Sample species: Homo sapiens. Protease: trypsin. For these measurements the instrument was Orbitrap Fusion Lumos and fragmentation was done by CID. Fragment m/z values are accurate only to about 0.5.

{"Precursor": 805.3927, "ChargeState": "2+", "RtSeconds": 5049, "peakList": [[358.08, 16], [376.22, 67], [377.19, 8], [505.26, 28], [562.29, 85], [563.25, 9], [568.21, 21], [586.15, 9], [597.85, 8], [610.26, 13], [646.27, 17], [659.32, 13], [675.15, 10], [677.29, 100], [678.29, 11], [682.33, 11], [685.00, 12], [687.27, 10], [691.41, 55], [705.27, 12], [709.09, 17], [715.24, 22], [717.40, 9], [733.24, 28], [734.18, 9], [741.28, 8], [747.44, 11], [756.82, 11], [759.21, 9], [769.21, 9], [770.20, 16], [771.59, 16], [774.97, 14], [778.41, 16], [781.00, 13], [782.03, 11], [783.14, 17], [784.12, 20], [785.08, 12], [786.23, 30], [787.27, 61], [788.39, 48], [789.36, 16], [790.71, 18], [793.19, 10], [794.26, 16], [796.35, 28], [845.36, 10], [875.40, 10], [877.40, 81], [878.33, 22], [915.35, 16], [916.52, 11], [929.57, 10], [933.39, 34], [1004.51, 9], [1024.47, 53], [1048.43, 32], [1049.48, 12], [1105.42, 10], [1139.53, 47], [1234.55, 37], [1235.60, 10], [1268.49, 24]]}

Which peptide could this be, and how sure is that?
EVLEDFAEDGEK[+229.1629] (confidence 0.99)

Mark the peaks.
ion	m/z
y1	376.22
y1 iso1	377.19
y2	505.26
y3	562.29
y3 iso1	563.25
b5-H2O	568.21
b5	586.15
y4-H2O	659.32
y4	677.29
y4 iso1	678.29
y10^2	691.41
a6	705.27
b6-H2O	715.24
b6	733.24
b6 iso1	734.18
b7-H2O	786.23
prec-H2O^2	796.35
y6	877.40
y6 iso1	878.33
b8-H2O	915.35
b8-H2O iso1	916.52
b8	933.39
y7	1024.47
b9	1048.43
b9 iso1	1049.48
b10	1105.42
y8	1139.53
b11	1234.55
b11 iso1	1235.60
y9	1268.49

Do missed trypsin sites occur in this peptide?
No missed cleavages.

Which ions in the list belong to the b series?
b5, b6, b8, b9, b10 and b11.